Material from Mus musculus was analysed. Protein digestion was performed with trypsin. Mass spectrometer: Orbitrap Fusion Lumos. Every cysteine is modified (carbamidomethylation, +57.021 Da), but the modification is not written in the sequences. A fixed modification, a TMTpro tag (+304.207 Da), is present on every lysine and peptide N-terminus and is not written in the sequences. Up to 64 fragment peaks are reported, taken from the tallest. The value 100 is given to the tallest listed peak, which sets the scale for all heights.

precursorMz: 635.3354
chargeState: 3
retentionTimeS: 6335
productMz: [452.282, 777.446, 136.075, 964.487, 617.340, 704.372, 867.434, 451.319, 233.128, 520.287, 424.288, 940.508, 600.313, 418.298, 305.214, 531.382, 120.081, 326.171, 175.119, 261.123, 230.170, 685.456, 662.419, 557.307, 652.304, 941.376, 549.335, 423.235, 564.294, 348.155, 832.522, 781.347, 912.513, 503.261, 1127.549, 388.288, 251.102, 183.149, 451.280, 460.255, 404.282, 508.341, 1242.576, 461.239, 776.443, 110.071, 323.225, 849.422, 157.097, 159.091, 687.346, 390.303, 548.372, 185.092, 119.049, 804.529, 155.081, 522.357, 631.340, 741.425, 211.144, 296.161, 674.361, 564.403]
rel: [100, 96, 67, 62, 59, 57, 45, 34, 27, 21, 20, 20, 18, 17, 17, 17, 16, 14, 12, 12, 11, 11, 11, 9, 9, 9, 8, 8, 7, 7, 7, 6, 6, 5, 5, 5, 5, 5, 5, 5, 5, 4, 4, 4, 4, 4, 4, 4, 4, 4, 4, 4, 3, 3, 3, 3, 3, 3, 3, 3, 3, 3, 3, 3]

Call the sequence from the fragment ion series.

Precursor m/z 635.3354, charge 3+, neutral mass 1902.984 Da.

Stepping through the y ions from the C-terminus, beginning from water plus a proton (19.018):
y1 175.119: +156.101 = R
y3 423.235: +248.116 = a gap that may be F + T (this step gives no order)
y4 520.287: +97.052 = P
y5 617.340: +97.053 = P
y6 704.372: +87.032 = S
y7 867.434: +163.062 = Y
y8 964.487: +97.053 = P
y9 1127.549: +163.062 = Y
y10 1242.576: +115.027 = D
MH+ minus the last y ion: 661.42 = an unassigned stretch

With a proton (1.007) as the starting point, the b ladder from the N-terminus reads:
b1 452.282: +451.275 = F with the terminal +304.21
b2 549.335: +97.053 = P
b3 662.419: +113.084 = L/I
b4 777.446: +115.027 = D
b5 940.508: +163.062 = Y

These steps get as far as FPLDYPYSPP[gap 248.116]R, leaving the gaps open. Mass does not tell L from I, so L stands for either.

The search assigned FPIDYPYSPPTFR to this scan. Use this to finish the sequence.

248.116 = TF (calculated 248.116)
Whole peptide: calculated 1902.984 Da, measured 1902.984.

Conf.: 0.99
Peak assignments:
ion	m/z
immonium F	120.081
immonium Y	136.075
internal SP-CO	157.097
y1	175.119
internal PI-CO	183.149
internal SP	185.092
internal PI	211.144
internal YP-CO	233.128
internal YS	251.102
internal YP	261.123
internal PPT	296.161
cleaved tag	305.214
internal PID	326.171
internal PYS	348.155
y3	423.235
a1	424.288
b1	452.282
y4-NH3	503.261
y4	520.287
b2	549.335
y5-NH3	600.313
y5	617.340
b3	662.419
y6-NH3	687.346
y6	704.372
b4	777.446
y7-H2O	849.422
y7	867.434
a5	912.513
b5	940.508
y8	964.487
y9	1127.549
y10	1242.576